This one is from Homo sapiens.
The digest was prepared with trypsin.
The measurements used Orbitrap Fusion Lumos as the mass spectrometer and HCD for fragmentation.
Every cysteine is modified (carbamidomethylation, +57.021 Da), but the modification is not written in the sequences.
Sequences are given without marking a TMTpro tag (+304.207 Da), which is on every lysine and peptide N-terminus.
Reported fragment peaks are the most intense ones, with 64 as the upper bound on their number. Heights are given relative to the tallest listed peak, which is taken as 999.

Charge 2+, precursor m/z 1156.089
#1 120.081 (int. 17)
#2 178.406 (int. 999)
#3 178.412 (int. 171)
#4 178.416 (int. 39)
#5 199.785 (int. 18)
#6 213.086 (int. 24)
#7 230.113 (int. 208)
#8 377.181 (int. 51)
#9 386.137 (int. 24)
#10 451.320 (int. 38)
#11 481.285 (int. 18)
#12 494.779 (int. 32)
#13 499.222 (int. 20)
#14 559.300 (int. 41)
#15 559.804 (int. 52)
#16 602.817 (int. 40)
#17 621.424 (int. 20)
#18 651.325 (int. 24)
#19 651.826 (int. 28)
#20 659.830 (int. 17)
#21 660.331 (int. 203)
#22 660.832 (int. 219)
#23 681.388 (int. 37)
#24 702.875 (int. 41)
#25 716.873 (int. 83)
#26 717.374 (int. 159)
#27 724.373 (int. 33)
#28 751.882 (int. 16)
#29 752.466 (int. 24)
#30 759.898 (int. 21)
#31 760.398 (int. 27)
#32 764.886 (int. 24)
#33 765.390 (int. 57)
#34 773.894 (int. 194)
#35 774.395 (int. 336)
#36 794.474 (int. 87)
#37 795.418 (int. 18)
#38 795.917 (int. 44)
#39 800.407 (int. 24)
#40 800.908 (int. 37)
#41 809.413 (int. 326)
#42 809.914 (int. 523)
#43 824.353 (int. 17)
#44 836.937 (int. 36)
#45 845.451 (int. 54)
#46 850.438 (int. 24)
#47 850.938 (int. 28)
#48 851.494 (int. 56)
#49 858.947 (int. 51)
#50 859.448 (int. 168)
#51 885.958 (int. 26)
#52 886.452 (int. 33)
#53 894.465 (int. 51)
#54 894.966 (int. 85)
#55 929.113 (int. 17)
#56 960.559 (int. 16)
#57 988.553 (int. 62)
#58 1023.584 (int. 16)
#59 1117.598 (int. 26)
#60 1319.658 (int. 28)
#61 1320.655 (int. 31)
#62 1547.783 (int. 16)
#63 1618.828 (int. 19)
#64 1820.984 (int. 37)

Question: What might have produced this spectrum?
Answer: QTFIGHESDINAVAFFPN
Chance of being right: 99%
Alternatives: none in contention

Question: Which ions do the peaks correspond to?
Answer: 120.081 (imm(F)), 213.086 (y2-NH3), 230.113 (y2), 377.181 (y3), 651.325 (b9-H2O^2), 651.826 (b9-H2O^2 iso1), 660.331 (b9^2), 660.832 (b9^2 iso1), 681.388 (b3), 716.873 (b10^2), 764.886 (b11-H2O^2), 765.390 (y7), 773.894 (b11^2), 774.395 (b11^2 iso1), 794.474 (b4), 800.407 (b12-H2O^2), 800.908 (b12-H2O^2 iso1), 809.413 (b12^2), 809.914 (b12^2 iso1), 850.438 (b13-NH3^2), 850.938 (b13-NH3^2 iso1), 851.494 (b5), 858.947 (b13^2), 885.958 (b14-NH3^2), 886.452 (b14-NH3^2 iso1), 894.465 (b14^2), 894.966 (b14^2 iso1), 960.559 (a6), 988.553 (b6), 1117.598 (b7), 1319.658 (b9), 1320.655 (b9 iso1)

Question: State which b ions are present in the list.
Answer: b3, b4, b5, b6, b7, b9, b10, b11, b12, b13 and b14.

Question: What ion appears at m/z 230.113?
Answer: The peak at m/z 230.113 is assigned to y2, which represents the last 2 residues (PN), charge 1+.